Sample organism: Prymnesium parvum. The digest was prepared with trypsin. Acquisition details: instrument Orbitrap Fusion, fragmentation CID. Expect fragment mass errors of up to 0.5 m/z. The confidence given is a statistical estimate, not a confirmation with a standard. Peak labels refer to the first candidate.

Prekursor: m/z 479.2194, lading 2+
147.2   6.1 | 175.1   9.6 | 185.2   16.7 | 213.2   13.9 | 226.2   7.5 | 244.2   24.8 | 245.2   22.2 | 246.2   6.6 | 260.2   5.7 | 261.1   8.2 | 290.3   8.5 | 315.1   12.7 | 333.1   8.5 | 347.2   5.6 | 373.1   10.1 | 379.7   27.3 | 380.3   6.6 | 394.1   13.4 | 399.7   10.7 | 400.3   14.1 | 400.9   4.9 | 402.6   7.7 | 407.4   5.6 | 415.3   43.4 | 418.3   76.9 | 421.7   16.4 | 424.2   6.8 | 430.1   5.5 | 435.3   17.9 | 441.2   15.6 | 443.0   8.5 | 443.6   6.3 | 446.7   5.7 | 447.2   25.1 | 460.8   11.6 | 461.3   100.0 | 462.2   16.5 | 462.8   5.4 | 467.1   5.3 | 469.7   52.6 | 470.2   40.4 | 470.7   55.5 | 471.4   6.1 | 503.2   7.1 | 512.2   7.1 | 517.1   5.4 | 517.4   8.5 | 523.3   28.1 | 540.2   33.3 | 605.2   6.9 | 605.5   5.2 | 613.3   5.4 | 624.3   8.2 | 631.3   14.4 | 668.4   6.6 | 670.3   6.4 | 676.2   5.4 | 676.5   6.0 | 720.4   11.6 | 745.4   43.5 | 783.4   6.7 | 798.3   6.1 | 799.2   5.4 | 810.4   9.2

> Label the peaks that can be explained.
| m/z | ion |
|---|---|
| 175.1 | y1+ |
| 290.3 | y2+ |
| 418.3 | y4+ |
| 517.4 | y5+ |
| 631.3 | y6+ |
| 745.4 | y7+ |
| 373.1 | y7++ |
| 421.7 | y8++ |
| 213.2 | b2+ |
| 441.2 | b4+ |
| 540.2 | b5+ |
| 668.4 | b7+ |
| 783.4 | b8+ |
| 400.3 | y4-H2O+ |
| 613.3 | y6-H2O+ |
| 424.2 | b4-NH3+ |
| 523.3 | b5-NH3+ |
| 185.2 | a2+ |
| 512.2 | a5+ |
| 470.2 | parent-H2O++ |

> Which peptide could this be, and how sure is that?
DPNNVGADR (99%)

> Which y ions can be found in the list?
y1, y2, y4, y5, y6, y7 and y8.